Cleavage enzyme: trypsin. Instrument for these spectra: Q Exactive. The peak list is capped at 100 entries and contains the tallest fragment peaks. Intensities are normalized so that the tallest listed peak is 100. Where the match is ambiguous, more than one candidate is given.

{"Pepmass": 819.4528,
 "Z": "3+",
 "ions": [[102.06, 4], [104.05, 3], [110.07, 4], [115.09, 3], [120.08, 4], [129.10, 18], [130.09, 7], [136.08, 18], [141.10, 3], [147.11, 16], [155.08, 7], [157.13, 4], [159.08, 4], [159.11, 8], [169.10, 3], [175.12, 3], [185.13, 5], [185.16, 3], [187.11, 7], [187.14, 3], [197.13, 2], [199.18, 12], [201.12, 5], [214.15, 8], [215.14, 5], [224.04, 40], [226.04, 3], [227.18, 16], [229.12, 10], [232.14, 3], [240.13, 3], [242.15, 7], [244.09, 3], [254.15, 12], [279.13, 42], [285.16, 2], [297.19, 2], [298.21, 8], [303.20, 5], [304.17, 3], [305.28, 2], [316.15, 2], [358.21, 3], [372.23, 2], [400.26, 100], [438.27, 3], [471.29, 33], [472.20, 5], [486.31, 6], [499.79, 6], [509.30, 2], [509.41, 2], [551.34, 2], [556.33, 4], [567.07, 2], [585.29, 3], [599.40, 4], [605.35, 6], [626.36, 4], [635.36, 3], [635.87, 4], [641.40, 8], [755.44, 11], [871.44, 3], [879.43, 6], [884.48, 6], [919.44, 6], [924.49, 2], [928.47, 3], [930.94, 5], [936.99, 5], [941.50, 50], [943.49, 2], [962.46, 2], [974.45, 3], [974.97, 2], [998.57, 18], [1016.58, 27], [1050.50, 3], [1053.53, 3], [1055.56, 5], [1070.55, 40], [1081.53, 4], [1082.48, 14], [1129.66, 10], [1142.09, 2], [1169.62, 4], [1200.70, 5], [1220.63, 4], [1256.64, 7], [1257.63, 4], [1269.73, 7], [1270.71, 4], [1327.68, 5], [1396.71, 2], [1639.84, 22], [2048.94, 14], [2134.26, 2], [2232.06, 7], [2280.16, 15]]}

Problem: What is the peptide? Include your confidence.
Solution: KLLMLTTGGTIASVEGENGLAPGVK, 0.99

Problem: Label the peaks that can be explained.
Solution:
102.06: imm E
104.05: imm M
129.10: y1-H2O
130.09: y1-NH3
141.10: int AP-CO
147.11: y1
155.08: int PG
157.13: int IA-CO
159.08: int TG
159.11: int SV-CO
169.10: int AP
185.13: int IA
187.11: int SV
187.14: int LT-CO
197.13: int LT-H2O
199.18: int LL-CO
201.12: int VE-CO
215.14: int LT
227.18: int LL
229.12: int VE
242.15: int GLA
244.09: int EN
254.15: int PGV
285.16: int NGL
303.20: y3
316.15: int SVE
358.21: int LLM
400.26: y4
471.29: y5
486.31: b4
499.79: b10-H2O++
556.33: b11-H2O++
599.40: b5
635.36: b13-H2O++
635.87: b13-NH3++
641.40: y7
755.44: y8
884.48: y9
924.49: y10-NH3
928.47: b19-NH3++
936.99: b19++
941.50: y10
998.57: b10-H2O
1016.58: b10
1053.53: y11-NH3
1070.55: y11
1129.66: b11
1169.62: y12
1200.70: b12
1256.64: y13
1269.73: b13-H2O
1270.71: b13-NH3
1327.68: y14

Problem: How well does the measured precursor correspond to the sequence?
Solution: The mass error is +0.4 ppm, as the calculated m/z is 819.4525.

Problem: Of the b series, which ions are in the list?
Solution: b4, b5, b10, b11, b12 and b19.

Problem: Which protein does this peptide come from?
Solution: L-asparaginase 1 (ansA, P26900), residues 3 to 27.